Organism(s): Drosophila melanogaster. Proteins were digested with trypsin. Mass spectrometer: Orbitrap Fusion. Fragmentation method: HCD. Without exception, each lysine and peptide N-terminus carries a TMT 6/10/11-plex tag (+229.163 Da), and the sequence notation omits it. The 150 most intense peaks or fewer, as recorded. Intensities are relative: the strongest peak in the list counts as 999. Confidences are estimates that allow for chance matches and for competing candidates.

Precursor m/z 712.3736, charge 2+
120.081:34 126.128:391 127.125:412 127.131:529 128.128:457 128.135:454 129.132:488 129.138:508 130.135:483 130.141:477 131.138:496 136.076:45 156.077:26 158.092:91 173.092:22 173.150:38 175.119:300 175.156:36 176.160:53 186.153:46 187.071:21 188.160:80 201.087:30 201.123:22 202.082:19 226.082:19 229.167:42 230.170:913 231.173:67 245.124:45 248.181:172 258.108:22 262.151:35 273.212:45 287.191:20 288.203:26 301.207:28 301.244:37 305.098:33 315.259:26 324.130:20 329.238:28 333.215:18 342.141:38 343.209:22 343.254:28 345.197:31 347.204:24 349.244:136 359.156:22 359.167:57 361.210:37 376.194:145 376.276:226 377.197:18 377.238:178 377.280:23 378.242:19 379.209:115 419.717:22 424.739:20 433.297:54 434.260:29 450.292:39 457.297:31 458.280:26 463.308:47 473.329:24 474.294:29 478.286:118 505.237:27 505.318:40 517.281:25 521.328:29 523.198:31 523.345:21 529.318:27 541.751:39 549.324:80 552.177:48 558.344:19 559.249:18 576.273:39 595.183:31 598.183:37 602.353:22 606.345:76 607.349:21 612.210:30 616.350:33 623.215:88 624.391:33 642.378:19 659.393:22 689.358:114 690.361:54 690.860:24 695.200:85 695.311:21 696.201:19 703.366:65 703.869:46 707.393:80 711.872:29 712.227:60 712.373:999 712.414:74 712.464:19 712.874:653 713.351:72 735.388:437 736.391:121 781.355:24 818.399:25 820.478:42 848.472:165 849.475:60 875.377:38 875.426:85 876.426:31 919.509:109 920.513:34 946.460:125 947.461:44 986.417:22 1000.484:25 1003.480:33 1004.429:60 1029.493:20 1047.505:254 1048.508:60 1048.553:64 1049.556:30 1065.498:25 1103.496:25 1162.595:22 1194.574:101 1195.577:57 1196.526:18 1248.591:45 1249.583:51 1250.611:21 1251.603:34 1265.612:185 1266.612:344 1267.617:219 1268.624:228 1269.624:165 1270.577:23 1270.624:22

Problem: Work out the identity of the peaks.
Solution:
175.119,y1
262.151,y2
376.194,y3
505.237,y4
576.273,y5
689.358,y6
818.399,y7
875.426,y8
946.460,y9
1047.505,y10
377.238,b1
478.286,b2
549.324,b3
606.345,b4
735.388,b5
848.472,b6
919.509,b7
1048.553,b8
1162.595,b9
158.092,y1-NH3
245.124,y2-NH3
359.167,y3-NH3
559.249,y5-NH3
1029.493,y10-H2O
349.244,a1
450.292,a2
521.328,a3
707.393,a5
820.478,a6
703.366,p-H2O(2+)
712.373,p(2+)
258.108,internal-AGE
359.156,internal-TAGE
120.081,Imm-F
230.170,cleaved tag
126.128,reporter ion
127.125,reporter ion
127.131,reporter ion
128.128,reporter ion
128.135,reporter ion
129.132,reporter ion
129.138,reporter ion
130.135,reporter ion
130.141,reporter ion
131.138,reporter ion
231.173,cleaved tag M+1
377.197,y3 M+1
378.242,b1 M+1
607.349,b4 M+1
690.361,y6 M+1
703.869,p-H2O(2+) M+1
712.874,p(2+) M+1
736.391,b5 M+1
849.475,b6 M+1
876.426,y8 M+1
920.513,b7 M+1
947.461,y9 M+1
1048.508,y10 M+1
1049.556,b8 M+1

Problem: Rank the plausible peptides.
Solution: FTAGEIAENSR
ID confidence: secure
Likely interfering peptide: MLQENSDFGR, charge 2, m/z 713.35; its peaks: y3 379.209, b2 474.294, b3 602.353, y6 695.311, y9 1065.498, b8 1194.574